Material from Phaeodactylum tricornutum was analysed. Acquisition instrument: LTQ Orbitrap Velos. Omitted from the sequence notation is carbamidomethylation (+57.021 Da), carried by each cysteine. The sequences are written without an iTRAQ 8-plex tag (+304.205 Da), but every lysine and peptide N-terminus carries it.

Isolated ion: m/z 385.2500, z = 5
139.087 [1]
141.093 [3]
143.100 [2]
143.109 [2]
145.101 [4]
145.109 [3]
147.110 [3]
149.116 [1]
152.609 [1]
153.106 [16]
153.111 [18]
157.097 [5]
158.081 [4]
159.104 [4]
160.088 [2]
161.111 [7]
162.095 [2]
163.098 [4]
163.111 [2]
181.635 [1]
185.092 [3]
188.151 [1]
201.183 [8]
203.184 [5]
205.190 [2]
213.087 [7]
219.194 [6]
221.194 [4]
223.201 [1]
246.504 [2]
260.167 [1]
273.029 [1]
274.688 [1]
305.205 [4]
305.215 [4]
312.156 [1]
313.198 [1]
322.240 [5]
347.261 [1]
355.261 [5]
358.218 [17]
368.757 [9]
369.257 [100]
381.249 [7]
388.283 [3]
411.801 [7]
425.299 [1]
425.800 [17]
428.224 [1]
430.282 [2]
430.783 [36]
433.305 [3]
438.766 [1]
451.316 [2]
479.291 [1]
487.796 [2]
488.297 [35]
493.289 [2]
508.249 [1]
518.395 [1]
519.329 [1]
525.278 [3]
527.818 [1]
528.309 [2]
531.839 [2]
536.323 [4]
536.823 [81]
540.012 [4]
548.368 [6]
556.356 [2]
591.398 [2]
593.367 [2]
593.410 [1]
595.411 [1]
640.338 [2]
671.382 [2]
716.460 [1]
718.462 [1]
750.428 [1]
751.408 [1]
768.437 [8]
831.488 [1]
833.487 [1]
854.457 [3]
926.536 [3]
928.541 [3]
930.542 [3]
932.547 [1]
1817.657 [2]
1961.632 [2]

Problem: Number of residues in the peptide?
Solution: Residues: 9.

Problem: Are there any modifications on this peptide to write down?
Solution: None.

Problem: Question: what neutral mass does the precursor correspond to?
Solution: Mass (neutral) 1921.214 Da, computed as (m/z − 1.00728) × 5.

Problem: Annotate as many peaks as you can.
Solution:
y1 451.316
y2 548.368
y2++ 274.688
y4++ 381.249
y5++ 430.783
y6++ 488.297
y7++ 536.823
y7+++ 358.218
y8++ 593.367
b1++ 369.257
b2++ 425.800
b4++ 531.839
y1-H2O 433.305
y6-H2O++ 479.291
y7-H2O++ 527.818
y7-NH3++ 528.309
VG internal 157.097
PD-CO internal 185.092
PD internal 213.087
PDV internal 312.156
VGR internal 313.198
DVGR internal 428.224
PDVGR internal 525.278
whole tag 305.215

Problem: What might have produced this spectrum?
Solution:
  KLPDVGRPK (99%)